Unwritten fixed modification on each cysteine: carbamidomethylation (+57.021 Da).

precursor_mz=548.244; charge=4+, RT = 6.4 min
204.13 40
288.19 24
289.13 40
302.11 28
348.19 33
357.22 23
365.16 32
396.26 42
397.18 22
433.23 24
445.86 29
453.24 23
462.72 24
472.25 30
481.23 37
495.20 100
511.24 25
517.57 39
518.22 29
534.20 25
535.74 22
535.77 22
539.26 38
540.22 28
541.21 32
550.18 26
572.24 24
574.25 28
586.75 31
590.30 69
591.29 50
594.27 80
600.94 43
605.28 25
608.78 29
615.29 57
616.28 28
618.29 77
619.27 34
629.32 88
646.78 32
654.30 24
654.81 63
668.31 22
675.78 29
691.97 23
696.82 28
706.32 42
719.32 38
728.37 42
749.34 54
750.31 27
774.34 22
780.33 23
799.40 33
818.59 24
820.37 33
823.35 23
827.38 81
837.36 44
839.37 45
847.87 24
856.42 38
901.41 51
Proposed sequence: TCKPEEVRSEHGWVMCGK
Certainty: 90%
Alternative assignments: n/a
Calculated monoisotopic mass: 2188.9816 Da
Bonds covered: 8 of 17
Residues whose order the peaks leave open: T1-K3, P4-E5, E6-E10, M15-C16, G17-K18
Assigned peaks:
495.20: y4
594.27: y5
839.37: b14-H2O 2+
837.36: y7
600.94: y15 3+
289.13: y5-NH3 2+
204.13: y2
586.75: y10-H2O 2+
608.78: b10 2+
696.82: b12-H2O 2+
616.28: b5
780.33: y6
668.31: b11-H2O 2+
535.74: b9-NH3 2+

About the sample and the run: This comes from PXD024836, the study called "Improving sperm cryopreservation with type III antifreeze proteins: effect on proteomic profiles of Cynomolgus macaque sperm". Experimental condition: organism: Macaca fascicularis; material: sperm. Cleavage enzyme: trypsin. The instrument used was timsTOF Pro.